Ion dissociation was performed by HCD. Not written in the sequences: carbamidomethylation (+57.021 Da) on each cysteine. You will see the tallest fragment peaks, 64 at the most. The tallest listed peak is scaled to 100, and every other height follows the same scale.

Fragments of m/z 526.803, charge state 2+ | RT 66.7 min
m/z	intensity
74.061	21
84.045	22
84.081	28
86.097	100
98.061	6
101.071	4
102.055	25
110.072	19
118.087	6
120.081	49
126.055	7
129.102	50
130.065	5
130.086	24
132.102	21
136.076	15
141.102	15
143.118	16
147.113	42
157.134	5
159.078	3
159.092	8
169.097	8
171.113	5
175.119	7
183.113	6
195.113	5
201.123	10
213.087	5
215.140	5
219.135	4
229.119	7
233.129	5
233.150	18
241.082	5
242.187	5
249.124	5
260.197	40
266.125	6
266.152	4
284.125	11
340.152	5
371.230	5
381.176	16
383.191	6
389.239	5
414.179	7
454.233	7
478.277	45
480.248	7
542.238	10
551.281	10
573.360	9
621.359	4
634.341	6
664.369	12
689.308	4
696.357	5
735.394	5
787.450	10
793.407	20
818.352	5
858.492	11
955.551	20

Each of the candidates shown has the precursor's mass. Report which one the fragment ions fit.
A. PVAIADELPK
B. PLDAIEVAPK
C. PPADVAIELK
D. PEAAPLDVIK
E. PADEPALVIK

C, which is PPADVAIELK.

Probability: 0.99
Peak identities:
86.097,Imm-L/I
129.102,y1-H2O
478.277,y9²⁺
147.113,y1
260.197,y2
84.081,Imm-K-NH3
102.055,Imm-E
130.086,y1-NH3
84.045,Imm-E-H2O
955.551,y9
793.407,b8
143.118,internal-VA-CO
381.176,b4
141.102,internal-PA-CO
664.369,b7
858.492,y8
284.125,internal-PAD
551.281,b6
787.450,y7
573.360,y5
169.097,internal-PA
454.233,internal-PADVA
480.248,b5
383.191,internal-PADV
195.113,b2
389.239,y3
171.113,internal-VA
242.187,y2-H2O
371.230,y3-H2O
266.152,b3